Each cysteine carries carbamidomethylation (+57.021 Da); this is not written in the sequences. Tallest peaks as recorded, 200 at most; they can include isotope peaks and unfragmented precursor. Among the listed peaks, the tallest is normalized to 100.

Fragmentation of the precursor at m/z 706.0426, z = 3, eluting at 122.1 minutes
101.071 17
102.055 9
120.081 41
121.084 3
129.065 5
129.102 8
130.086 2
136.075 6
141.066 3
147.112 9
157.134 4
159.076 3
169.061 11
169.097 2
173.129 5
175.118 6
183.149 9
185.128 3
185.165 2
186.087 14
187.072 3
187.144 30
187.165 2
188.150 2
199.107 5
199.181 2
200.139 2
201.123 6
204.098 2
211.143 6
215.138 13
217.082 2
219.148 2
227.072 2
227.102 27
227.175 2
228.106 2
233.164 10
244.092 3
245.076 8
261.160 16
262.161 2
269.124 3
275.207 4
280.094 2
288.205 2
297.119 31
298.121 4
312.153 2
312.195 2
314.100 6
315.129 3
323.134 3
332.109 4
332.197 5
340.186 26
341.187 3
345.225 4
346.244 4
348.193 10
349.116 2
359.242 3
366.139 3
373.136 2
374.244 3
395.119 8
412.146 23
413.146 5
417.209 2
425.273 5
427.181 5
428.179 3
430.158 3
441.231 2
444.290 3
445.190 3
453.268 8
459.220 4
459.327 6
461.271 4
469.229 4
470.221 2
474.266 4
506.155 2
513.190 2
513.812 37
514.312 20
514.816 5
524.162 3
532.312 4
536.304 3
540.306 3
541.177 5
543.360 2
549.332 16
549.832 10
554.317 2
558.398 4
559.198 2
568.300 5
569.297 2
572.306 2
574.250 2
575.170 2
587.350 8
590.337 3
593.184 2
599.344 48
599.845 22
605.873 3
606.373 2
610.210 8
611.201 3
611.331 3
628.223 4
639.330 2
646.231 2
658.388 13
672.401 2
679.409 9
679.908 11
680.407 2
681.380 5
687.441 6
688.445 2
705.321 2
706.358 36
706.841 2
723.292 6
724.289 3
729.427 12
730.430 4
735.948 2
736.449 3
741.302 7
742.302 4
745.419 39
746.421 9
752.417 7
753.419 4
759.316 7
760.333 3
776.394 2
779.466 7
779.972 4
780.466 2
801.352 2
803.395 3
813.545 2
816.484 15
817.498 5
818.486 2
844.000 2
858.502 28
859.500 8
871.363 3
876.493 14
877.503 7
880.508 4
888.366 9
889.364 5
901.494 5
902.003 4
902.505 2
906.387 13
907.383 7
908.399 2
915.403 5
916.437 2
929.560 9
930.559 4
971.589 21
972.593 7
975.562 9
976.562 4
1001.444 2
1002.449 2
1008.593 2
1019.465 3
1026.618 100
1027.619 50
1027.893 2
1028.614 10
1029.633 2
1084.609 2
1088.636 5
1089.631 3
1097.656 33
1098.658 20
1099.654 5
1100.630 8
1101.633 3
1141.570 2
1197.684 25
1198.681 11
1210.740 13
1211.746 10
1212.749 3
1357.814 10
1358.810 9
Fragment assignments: 147.112: y1 +K | 275.207: y2 +K | 346.244: y3 +A | 459.327: y4 +L | 558.398: y5 +V | 687.441: y6 +E | 816.484: y7 +E | 929.560: y8 +L | 1026.618: y9 +P | 513.812: y9++ | 1097.656: y10 +A | 549.332: y10++ | 1210.740: y11 +L | 605.873: y11++ | 1357.814: y12 +F | 679.409: y12++ | 735.948: y13++ +I | 779.466: y14++ +S | 901.494: y16++ +DE | 187.072: b2 +EG | 315.129: b3 +Q | 430.158: b4 +D | 559.198: b5 +E | 646.231: b6 +S | 759.316: b7 +I | 906.387: b8 +F | 1019.465: b9 +L | 129.102: y1-H2O | 130.086: y1-NH3 | 169.061: b2-H2O | 297.119: b3-H2O | 412.146: b4-H2O | 628.223: b6-H2O | 741.302: b7-H2O | 888.366: b8-H2O | 1002.449: b9-NH3 | 102.055: a1 | 159.076: a2 | 157.134: LA-CO internal | 169.097: AP internal | 173.129: SI-CO internal | 183.149: PL-CO internal | 185.128: LA internal | 186.087: GQ internal | 200.139: AK internal | 201.123: SI internal | 211.143: PL internal | 217.082: ES internal | 233.164: IF-CO internal | 244.092: QD internal | 245.076: DE internal | 261.160: IF internal | 314.100: DES-H2O internal | 332.109: DES internal | 332.197: FLA internal | 340.186: PLE internal | 348.193: SIF internal | 373.136: QDE internal | 374.244: IFL internal | 445.190: DESI internal | 469.229: PLEE internal | 568.300: PLEEV internal | 681.380: PLEEVL internal | 101.071: immonium Q | 120.081: immonium F | 121.084: immonium F isotope | 262.161: IF internal isotope | 298.121: b3-H2O isotope | 341.187: PLE internal isotope | 413.146: b4-H2O isotope | 514.312: y9++ isotope | 514.816: y9++ 2nd isotope | 549.832: y10++ isotope | 606.373: y11++ isotope | 679.908: y12++ isotope | 680.407: y12++ 2nd isotope | 688.445: y6 isotope | 736.449: y13++ isotope | 742.302: b7-H2O isotope | 779.972: y14++ isotope | 889.364: b8-H2O isotope | 902.003: y16++ isotope | 902.505: y16++ 2nd isotope | 907.383: b8 isotope | 930.559: y8 isotope | 1027.619: y9 isotope | 1028.614: y9 2nd isotope | 1098.658: y10 isotope | 1099.654: y10 2nd isotope | 1211.746: y11 isotope | 1212.749: y11 2nd isotope | 1358.810: y12 isotope
Potential peptides:
#1 EGQDESIFLAPLEEVLAKK (confidence 99%)
Modified residues: none | Chemical formula: C95H154N22O32 | Precursor error: -1.9 ppm | Share of listed intensity explained: 57% | Precursor neutral mass: 2115.106 Da | Order not shown by the fragments: E1-G2
Another precursor seems to contribute: TLPELLSAIDAIR/2 at m/z 706.41, with 175.118: y1 | 215.138: b2 | 288.205: y2 | 359.242: y3 | 441.231: b4 | 474.266: y4 | 554.317: b5 | 587.350: y5 | 658.388: y6 | 745.419: y7 | 858.502: y8 | 971.589: y9 | 1100.630: y10 | 1197.684: y11

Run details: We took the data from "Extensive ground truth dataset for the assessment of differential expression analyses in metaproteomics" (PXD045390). Digestion enzyme: trypsin. Acquisition: HCD on Orbitrap Exploris 480.